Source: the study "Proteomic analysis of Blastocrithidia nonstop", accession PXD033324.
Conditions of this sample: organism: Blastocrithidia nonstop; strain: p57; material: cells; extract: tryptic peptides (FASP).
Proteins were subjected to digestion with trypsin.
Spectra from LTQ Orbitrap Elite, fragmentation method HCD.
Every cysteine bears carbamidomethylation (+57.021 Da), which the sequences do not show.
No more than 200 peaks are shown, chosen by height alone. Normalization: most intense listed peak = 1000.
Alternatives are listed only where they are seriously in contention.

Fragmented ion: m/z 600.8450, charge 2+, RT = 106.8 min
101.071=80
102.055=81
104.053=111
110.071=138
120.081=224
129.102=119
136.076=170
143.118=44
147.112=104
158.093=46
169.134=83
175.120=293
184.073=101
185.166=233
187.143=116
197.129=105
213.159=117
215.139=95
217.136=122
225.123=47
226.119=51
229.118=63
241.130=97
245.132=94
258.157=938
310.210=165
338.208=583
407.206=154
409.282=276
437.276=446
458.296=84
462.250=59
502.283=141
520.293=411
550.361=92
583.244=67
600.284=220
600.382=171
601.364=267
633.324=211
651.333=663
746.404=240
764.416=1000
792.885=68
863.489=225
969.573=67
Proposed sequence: [Gln->pyro-Glu]-QLLVLMLMTR
Conf.: firm
Modifications: cyclisation to pyroglutamate on the N-terminus
Mass error: -1.3 ppm
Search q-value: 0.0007
Fragment annotation: 101.071 is imm. Q | 104.053 is imm. M | 158.093 is y1-NH3 | 175.120 is y1 | 185.166 is internal LV-CO | 197.129 is a2 | 213.159 is internal LV | 217.136 is internal LM-CO | 225.123 is b2 | 245.132 is internal LM | 258.157 is y2-H2O | 310.210 is a3 | 338.208 is b3 | 407.206 is y3 | 409.282 is a4 | 437.276 is b4 | 502.283 is y4-H2O | 520.293 is y4 | 550.361 is b5 | 633.324 is y5-H2O | 651.333 is y5 | 746.404 is y6-H2O | 764.416 is y6 | 863.489 is y7